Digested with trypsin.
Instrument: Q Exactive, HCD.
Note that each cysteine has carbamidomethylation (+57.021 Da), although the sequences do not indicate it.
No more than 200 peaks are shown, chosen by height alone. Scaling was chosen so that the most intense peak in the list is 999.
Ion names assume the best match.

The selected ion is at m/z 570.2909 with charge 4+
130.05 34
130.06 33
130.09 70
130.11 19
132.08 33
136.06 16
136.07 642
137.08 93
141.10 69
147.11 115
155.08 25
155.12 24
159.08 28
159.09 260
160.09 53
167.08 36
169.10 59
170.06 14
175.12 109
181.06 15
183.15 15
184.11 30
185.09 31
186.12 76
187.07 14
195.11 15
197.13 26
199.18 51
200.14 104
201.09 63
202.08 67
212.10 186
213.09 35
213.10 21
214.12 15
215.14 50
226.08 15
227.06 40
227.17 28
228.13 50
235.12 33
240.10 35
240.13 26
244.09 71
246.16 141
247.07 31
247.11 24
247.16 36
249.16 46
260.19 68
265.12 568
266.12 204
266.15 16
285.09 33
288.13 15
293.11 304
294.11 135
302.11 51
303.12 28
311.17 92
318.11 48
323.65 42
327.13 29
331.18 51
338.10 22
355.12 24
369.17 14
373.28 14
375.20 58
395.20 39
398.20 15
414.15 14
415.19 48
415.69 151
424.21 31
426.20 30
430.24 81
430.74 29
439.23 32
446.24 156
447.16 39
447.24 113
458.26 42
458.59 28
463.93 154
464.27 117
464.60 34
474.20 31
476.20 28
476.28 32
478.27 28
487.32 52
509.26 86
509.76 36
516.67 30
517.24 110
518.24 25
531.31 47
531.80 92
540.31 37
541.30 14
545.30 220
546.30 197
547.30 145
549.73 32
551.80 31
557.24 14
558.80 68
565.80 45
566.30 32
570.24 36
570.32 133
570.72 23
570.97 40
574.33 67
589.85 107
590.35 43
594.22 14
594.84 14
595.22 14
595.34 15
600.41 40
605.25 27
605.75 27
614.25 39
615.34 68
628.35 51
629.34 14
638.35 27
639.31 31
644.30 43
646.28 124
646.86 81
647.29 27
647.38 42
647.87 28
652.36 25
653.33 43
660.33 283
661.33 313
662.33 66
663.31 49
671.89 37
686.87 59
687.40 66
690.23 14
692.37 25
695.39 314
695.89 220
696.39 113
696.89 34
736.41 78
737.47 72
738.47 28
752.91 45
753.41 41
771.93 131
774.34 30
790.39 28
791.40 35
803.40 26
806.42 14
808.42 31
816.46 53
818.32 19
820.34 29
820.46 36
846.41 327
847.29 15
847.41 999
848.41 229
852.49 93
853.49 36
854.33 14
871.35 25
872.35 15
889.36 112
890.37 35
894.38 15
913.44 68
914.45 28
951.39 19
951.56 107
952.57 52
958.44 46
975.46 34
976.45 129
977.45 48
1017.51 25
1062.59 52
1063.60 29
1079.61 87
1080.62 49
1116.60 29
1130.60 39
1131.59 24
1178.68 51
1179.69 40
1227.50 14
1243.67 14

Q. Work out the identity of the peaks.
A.
y1 +K 147.11
y2 +L 260.19
y3 +L 373.28
y4 +N 487.32
y5 +L 600.41
y6 +H 737.47
y7 +D 852.49
y8 +V 951.56
y8²⁺ 476.28
y9 +Q 1079.61
y9²⁺ 540.31
y10 +V 1178.68
y10²⁺ 589.85
y11²⁺ +N 646.86
y12²⁺ +P 695.39
y12³⁺ 463.93
y13²⁺ +D 752.91
b2 +AK 200.14
b3 +M 331.18
b5 +DA 517.24
b6 +E 646.28
b6²⁺ 323.65
b7 +Q 774.34
b8 +D 889.36
y1-NH3 130.09
y9-NH3 1062.59
y9-H2O²⁺ 531.31
y9-NH3²⁺ 531.80
y11-NH3²⁺ 638.35
y12-NH3²⁺ 686.87
y14-NH3²⁺ 808.42
b8-H2O 871.35
internal-PNV 311.17
internal-MDA 318.11
internal-DPN 327.13
internal-DPNV 426.20
internal-PNVQ 439.23
internal-MDAE 447.16
internal-HLNL 478.27
internal-PNVQVD 653.33
y12³⁺+i 464.27
y12³⁺+2i 464.60
b5+i 518.24
y10²⁺+i 590.35
b6+i 647.29
y12²⁺+i 695.89
y12²⁺+2i 696.39
y6+i 738.47
y13²⁺+i 753.41
y7+i 853.49
b8-H2O+i 872.35
b8+i 890.37
y9-NH3+i 1063.60
y9+i 1080.62
y10+i 1179.69

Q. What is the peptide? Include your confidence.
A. AKMDAEQDPNVQVDHLNLLK (confident, 99%)
Likely interfering peptide: YEWDVAEAR/2 at m/z 569.76, with y1 175.12, y2 246.16, b2 293.11, y3 375.20, y5 545.30, y6 660.33, y7 846.41